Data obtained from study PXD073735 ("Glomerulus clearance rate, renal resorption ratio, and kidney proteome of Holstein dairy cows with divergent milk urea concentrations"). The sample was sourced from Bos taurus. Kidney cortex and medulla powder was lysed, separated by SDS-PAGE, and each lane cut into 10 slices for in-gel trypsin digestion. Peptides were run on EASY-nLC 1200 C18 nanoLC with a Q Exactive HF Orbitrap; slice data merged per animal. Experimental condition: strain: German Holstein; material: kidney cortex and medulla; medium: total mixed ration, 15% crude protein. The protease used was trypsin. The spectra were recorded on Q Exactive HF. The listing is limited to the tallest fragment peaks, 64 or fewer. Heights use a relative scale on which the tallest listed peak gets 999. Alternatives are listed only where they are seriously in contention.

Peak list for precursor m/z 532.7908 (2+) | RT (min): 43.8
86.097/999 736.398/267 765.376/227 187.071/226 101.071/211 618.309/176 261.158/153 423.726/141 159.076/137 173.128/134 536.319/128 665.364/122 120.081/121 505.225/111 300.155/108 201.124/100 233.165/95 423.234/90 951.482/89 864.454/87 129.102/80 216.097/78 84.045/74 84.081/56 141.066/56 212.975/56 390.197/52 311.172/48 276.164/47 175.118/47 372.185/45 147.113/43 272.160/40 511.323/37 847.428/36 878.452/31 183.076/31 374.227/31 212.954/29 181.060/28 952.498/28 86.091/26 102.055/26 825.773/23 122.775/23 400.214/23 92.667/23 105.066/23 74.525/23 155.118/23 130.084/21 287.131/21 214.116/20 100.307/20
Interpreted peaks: Imm-Q-NH3 at 84.045 | Imm-L/I at 86.097 | Imm-Q at 101.071 | Imm-F at 120.081 | a2 at 173.128 | y1 at 175.118 | b2 at 201.124 | int SQ at 216.097 | int LF-CO at 233.165 | int LF at 261.158 | y2 at 276.164 | b3-H2O at 311.172 | b4 at 400.214 | y3 at 423.234 | y7-H2O++ at 423.726 | y4 at 536.319 | y5 at 665.364 | y6 at 736.398 | y7-NH3 at 847.428 | y7 at 864.454 | y8 at 951.482
Matches:
1. LSQAQ[+0.9840]LFTR (secure)
PTMs: deamidation on Q5; Chemical formula: C47H77N13O15; Precursor mass error: +0.8 ppm; Matched intensity: 62%; Bonds covered: 8 of 8; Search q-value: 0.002; Organism: Bos taurus; Measured neutral mass: 1063.567 Da